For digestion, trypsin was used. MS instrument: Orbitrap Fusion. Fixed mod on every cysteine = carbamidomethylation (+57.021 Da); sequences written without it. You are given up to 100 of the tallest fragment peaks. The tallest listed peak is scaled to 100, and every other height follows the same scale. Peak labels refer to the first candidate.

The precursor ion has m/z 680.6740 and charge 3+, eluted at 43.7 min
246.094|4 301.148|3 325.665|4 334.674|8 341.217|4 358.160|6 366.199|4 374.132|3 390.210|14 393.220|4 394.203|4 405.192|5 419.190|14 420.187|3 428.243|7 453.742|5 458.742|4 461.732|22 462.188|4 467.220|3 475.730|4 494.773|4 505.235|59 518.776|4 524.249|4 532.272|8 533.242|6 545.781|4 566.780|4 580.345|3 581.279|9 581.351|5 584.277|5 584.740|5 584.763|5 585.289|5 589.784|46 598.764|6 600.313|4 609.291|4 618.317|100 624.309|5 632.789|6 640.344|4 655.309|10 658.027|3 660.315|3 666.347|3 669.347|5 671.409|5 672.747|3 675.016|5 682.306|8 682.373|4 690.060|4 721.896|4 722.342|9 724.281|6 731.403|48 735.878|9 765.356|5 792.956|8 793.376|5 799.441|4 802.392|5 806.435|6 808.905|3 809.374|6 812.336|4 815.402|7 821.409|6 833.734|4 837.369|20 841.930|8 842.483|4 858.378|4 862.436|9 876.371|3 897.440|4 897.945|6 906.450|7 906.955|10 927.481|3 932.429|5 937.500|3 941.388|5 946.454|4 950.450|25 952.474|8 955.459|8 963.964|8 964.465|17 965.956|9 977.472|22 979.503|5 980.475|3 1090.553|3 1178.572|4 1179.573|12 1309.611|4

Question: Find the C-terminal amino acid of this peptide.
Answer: R (arginine).

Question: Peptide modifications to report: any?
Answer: No, nothing to report.

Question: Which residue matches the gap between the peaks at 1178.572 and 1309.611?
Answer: Taking the difference yields 131.039, in agreement with methionine (M), residue mass 131.040.

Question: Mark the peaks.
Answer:
  390.210 y3
  505.235 y4
  618.317 y5
  731.403 y6
  366.199 y6++
  862.436 y7
  977.472 y8
  1090.553 y9
  545.781 y9++
  666.347 y11++
  841.930 y14++
  906.450 y15++
  963.964 y16++
  358.160 b3
  837.369 b7
  419.190 b7++
  950.450 b8
  475.730 b8++
  532.272 b9++
  1178.572 b10
  589.784 b10++
  1309.611 b11
  655.309 b11++
  600.313 y5-H2O
  301.148 y5-NH3++
  897.440 y15-H2O++
  897.945 y15-NH3++
  955.459 y16-NH3++
  932.429 b8-H2O
  467.220 b8-NH3++
  581.279 b10-NH3++
  809.374 a7
  906.955 y15++ isotope
  964.465 y16++ isotope

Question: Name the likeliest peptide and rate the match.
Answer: LDEVDHQILDMLIDNTR
Estimated confidence: 99%